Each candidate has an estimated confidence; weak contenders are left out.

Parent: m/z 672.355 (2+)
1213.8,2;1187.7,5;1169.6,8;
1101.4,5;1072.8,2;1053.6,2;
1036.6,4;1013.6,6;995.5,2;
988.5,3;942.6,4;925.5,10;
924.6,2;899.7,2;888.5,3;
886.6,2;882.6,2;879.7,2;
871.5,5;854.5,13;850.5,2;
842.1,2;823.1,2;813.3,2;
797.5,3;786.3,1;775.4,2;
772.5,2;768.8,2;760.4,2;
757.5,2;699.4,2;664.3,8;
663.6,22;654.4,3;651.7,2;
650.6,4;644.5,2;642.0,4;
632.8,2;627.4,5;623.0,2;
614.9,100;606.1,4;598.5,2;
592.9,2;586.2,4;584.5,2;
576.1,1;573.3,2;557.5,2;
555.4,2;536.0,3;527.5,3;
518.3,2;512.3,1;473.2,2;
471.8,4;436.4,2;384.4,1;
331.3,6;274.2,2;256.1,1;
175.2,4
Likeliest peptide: DGTQAGGLALERR, secure, 99%
Modifications: none | Elemental formula: C54H94N20O20 | Intensity explained: 65% | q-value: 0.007 | Observed mass: 1342.695 Da
Fragment annotation:
1213.8,2 (n/a);1187.7,5 (n/a);1169.6,8 (b12);
1101.4,5 (n/a);1072.8,2 (n/a);1053.6,2 (n/a);
1036.6,4 (n/a);1013.6,6 (b11);995.5,2 (n/a);
988.5,3 (n/a);942.6,4 (y9);925.5,10 (y9-NH3);
924.6,2 (y9-H2O);899.7,2 (n/a);888.5,3 (n/a);
886.6,2 (n/a);882.6,2 (n/a);879.7,2 (n/a);
871.5,5 (y8);854.5,13 (y8-NH3);850.5,2 (n/a);
842.1,2 (n/a);823.1,2 (n/a);813.3,2 (n/a);
797.5,3 (y7-NH3);786.3,1 (n/a);775.4,2 (n/a);
772.5,2 (n/a);768.8,2 (n/a);760.4,2 (n/a);
757.5,2 (n/a);699.4,2 (n/a);664.3,8 (n/a);
663.6,22 (precursor-H2O^2);654.4,3 (n/a);651.7,2 (n/a);
650.6,4 (n/a);644.5,2 (y5);642.0,4 (n/a);
632.8,2 (n/a);627.4,5 (y5-NH3);623.0,2 (n/a);
614.9,100 (y12^2);606.1,4 (n/a);598.5,2 (n/a);
592.9,2 (n/a);586.2,4 (n/a);584.5,2 (n/a);
576.1,1 (n/a);573.3,2 (y4);557.5,2 (n/a);
555.4,2 (y4-H2O);536.0,3 (y10^2);527.5,3 (n/a);
518.3,2 (n/a);512.3,1 (n/a);473.2,2 (n/a);
471.8,4 (y9^2);436.4,2 (n/a);384.4,1 (n/a);
331.3,6 (y2);274.2,2 (n/a);256.1,1 (n/a);
175.2,4 (y1)

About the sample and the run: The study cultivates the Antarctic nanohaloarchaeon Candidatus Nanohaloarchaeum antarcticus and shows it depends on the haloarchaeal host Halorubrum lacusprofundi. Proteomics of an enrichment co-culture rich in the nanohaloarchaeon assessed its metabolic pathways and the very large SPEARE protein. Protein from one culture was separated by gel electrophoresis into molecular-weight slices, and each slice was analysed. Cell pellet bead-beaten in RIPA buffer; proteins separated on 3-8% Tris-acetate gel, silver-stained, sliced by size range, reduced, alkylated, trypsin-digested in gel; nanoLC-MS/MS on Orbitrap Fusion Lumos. Recorded for this sample: run type: fraction series; organism: Candidatus Nanohaloarchaeum antarcticus with Halorubrum lacusprofundi (enrichment co-culture); material: cells (whole cell protein extract); extract: SDS-PAGE gel slice, in-gel trypsin digest; fraction: gel slice below 52 kDa. The proteins had been digested by trypsin. The data come from Orbitrap Fusion Lumos. Expect fragment mass errors of up to 0.5 m/z.